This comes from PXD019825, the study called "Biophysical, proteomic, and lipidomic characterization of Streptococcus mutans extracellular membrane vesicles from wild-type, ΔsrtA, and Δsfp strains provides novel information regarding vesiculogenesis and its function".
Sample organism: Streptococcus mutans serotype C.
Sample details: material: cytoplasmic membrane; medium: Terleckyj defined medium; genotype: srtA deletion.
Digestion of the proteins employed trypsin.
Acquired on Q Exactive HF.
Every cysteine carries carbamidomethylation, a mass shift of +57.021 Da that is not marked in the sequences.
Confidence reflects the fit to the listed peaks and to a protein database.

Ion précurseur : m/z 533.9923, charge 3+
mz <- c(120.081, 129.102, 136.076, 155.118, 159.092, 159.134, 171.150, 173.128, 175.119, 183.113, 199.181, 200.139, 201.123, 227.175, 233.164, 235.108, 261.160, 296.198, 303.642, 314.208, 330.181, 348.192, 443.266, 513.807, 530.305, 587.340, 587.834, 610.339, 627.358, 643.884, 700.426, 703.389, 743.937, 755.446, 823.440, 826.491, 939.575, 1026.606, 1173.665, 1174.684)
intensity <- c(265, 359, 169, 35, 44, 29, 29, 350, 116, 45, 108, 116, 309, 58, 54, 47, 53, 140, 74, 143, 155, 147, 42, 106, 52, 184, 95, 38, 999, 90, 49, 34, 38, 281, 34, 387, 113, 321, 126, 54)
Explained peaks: y1 at 175.119, y4 at 530.305, y5 at 627.358, y6 at 755.446, y7 at 826.491, y8 at 939.575, y9 at 1026.606, y9^2+ at 513.807, y10 at 1173.665, y10^2+ at 587.340, y11^2+ at 643.884, y12^2+ at 700.426, y13^2+ at 743.937, b2 at 201.123, b3 at 314.208, y5-NH3 at 610.339, b2-H2O at 183.113, b3-H2O at 296.198, a2 at 173.128, internal LL-CO at 199.181, internal AK at 200.139, internal LL at 227.175, internal LF-CO at 233.164, internal FS at 235.108, internal LF at 261.160, internal LFS-H2O at 330.181, internal LFS at 348.192, imm. F at 120.081
Match: LSLLFSLAKPLNQR
Certainty: 99%
Alternative assignments: none
Matched intensity: 83%
Species: Streptococcus mutans
Residues the ladder does not order: L11-Q13